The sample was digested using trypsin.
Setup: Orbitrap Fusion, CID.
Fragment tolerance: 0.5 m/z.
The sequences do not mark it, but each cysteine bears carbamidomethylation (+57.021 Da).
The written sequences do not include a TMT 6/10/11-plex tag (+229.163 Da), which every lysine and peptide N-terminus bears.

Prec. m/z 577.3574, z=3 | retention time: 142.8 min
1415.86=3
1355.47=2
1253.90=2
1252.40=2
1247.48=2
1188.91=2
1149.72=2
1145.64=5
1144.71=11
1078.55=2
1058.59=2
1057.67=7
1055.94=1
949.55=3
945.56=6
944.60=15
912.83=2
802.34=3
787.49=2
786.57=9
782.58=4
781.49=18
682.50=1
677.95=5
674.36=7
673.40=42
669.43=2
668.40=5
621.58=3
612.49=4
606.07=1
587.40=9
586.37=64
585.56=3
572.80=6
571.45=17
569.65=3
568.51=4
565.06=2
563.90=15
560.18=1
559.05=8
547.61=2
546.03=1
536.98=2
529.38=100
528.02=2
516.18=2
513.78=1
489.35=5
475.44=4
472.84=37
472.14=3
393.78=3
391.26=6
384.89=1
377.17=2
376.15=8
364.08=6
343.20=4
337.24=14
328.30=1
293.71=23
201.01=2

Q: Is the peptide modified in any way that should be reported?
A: No reportable modification.

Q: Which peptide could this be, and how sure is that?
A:
1) IPGGNIYISPLK	99%

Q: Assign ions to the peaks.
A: b8++ = 529.38 | y3 = 586.37 | y4 = 673.40 | b7++ = 472.84 | y3++ = 293.71 | b6 = 781.49 | precursor-H2O+++ = 571.45 | b7 = 944.60 | b9-H2O++ = 563.90 | y4++ = 337.24 | b9 = 1144.71 | y5 = 786.57 | y3 M+1 = 587.40 | y1 = 376.15 | b8 = 1057.67 | y4 M+1 = 674.36 | b6++ = 391.26 | b7 M+1 = 945.56 | b9++ = 572.80 | b5 = 668.40 | b11++ = 677.95 | y2 = 489.35 | b9 M+1 = 1145.64 | b10-H2O++ = 612.49 | b1 = 343.20 | y3-H2O = 568.51 | y6++ = 475.44 | b6 M+1 = 782.58 | y5++ = 393.78 | y6 = 949.55 | b10++ = 621.58 | b8 M+1 = 1058.59 | b5 M+1 = 669.43 | y5 M+1 = 787.49 | y1 M+1 = 377.17

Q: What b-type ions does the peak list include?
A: b1, b5, b6, b7, b8, b9, b10 and b11.